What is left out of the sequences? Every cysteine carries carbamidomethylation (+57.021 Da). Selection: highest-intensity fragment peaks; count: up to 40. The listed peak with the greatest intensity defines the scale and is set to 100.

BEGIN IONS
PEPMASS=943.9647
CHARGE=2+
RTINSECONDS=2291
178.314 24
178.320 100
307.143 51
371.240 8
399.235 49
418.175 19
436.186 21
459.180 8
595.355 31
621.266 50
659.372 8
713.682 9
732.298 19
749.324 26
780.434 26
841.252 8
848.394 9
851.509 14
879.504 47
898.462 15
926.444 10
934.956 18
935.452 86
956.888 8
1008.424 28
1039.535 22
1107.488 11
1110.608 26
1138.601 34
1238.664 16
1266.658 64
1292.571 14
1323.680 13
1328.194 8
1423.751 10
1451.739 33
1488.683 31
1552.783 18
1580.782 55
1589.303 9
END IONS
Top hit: RLEPVGQVCVQGQECK
Assignment confidence: fairly high
Lower-ranked matches: RIEPVGQVCVQGQECK, very low
Leucine and isoleucine cannot be told apart here.
Mods: only the fixed ones | Elemental formula: C77H131N25O26S2 | Calculated mass: 1885.9139 Da | Explained intensity: 80% | Backbone bonds with an ion: 10 of 15 | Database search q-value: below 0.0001
Identified fragments (first sequence): 307.143 -> y2, 436.186 -> y3, 621.266 -> y5, 749.324 -> y6, 848.394 -> y7, 1008.424 -> y8, 1107.488 -> y9, 1292.571 -> y11, 1488.683 -> y13, 399.235 -> b3, 595.355 -> b5, 780.434 -> b7, 879.504 -> b8, 1039.535 -> b9, 1138.601 -> b10, 1266.658 -> b11, 1323.680 -> b12, 1451.739 -> b13, 1580.782 -> b14, 418.175 -> y3-H2O, 732.298 -> y6-NH3, 371.240 -> a3, 851.509 -> a8, 1110.608 -> a10, 1238.664 -> a11, 1423.751 -> a13, 1552.783 -> a14, 934.956 -> p-H2O++, 935.452 -> p-NH3++

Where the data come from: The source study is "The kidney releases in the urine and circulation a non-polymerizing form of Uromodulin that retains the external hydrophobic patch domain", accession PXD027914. Recorded for this sample: organism: Homo sapiens; method: Orbitrap Fusion Lumos, trypsin digest, EThcD. The peptides result from digestion with trypsin. Method used for fragmentation: HCD.